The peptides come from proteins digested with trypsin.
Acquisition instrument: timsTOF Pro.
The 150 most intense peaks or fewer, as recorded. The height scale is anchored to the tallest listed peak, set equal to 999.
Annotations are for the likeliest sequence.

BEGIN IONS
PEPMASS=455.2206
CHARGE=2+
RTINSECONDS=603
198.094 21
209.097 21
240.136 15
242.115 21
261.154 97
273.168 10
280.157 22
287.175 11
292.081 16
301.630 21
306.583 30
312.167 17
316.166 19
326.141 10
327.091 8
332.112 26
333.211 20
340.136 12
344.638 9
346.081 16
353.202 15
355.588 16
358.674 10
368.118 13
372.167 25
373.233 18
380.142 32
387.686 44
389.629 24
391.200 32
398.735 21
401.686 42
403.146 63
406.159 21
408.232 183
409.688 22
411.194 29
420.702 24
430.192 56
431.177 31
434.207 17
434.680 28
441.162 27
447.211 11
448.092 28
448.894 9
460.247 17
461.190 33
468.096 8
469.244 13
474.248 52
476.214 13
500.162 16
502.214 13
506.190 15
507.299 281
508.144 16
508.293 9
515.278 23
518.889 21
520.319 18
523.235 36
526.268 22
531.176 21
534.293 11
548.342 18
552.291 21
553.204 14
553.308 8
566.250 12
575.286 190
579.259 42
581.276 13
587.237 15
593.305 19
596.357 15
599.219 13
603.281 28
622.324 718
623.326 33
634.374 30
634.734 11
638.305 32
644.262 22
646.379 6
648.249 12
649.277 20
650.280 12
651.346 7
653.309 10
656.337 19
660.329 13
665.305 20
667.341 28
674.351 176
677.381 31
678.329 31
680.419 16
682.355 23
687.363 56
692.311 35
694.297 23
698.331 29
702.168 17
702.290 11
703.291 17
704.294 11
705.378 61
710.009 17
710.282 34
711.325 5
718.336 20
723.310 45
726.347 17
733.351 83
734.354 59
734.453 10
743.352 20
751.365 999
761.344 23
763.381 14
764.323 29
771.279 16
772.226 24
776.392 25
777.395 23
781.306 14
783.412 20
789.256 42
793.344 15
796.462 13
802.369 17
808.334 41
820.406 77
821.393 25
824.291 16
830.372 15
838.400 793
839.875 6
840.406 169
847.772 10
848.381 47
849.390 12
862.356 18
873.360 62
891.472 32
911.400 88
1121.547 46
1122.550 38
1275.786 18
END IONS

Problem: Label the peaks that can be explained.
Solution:
261.154  y2+ +NK
408.232  y3+ +F
507.299  y4+ +V
622.324  y5+ +D
751.365  y6+ +E
838.400  y7+ +S
403.146  b4+
502.214  b5+ +V
649.277  b6+ +F
391.200  y3-NH3+
733.351  y6-H2O+
411.194  y7-NH3++
332.112  SED internal
431.177  SEDV internal
476.214  DVFN internal
623.326  y5+ M+1
650.280  b6+ M+1
734.354  y6-H2O+ M+1

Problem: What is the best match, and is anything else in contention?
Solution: ASEDVFNK (confidence 99%)

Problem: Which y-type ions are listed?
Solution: y2, y3, y4, y5, y6 and y7.

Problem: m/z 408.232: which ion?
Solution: m/z 408.232 is labelled y3+, which refers to the last 3 residues (FNK), charge 1+.

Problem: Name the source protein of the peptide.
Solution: DnaJ heat shock protein (AM587_10010741, A0A0W8C9E9), residues 93 to 100 (other genes whose proteins hold it: 2).

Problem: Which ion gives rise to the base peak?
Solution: The ion y6+ gives the peak at m/z 751.365; it corresponds to the last 6 residues (EDVFNK), charge 1+.